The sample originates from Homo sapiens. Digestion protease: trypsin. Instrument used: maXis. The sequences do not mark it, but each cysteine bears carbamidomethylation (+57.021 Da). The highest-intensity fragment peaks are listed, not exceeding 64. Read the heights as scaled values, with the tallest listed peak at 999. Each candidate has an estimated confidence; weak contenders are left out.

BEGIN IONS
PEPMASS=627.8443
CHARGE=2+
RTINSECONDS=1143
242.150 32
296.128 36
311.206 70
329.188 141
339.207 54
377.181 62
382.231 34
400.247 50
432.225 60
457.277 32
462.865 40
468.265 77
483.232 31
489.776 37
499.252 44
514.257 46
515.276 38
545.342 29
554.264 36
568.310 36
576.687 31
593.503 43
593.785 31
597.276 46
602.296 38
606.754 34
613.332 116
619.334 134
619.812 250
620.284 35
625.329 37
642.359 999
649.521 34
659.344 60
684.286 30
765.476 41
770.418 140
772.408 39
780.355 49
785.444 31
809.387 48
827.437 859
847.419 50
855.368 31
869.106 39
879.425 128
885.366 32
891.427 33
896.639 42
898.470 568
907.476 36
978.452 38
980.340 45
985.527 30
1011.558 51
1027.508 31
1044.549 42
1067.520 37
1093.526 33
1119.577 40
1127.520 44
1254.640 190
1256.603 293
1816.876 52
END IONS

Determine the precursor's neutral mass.
(m/z − 1.00728) × 2 = 1253.674 Da.

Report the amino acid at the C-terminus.
Arginine, R.

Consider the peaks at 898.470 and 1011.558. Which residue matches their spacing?
Peak-to-peak difference 113.088; matches leucine or isoleucine (L/I), residue mass 113.084.

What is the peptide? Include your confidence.
VGSLAGQPLQER (firm)

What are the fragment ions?
242.150 -> int LQ, 339.207 -> b4-18, 432.225 -> y3, 613.332 -> b7, 619.334 -> precursor-17^2+, 625.329 -> y5-17, 642.359 -> y5, 770.418 -> y6, 827.437 -> y7, 898.470 -> y8, 1011.558 -> y9

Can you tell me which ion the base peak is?
m/z 642.359 is assigned as y5, that is, the last 5 residues (PLQER), charge 1+.

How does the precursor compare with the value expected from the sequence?
The calculated m/z equals 627.8437; accordingly, the error equals +1.0 ppm.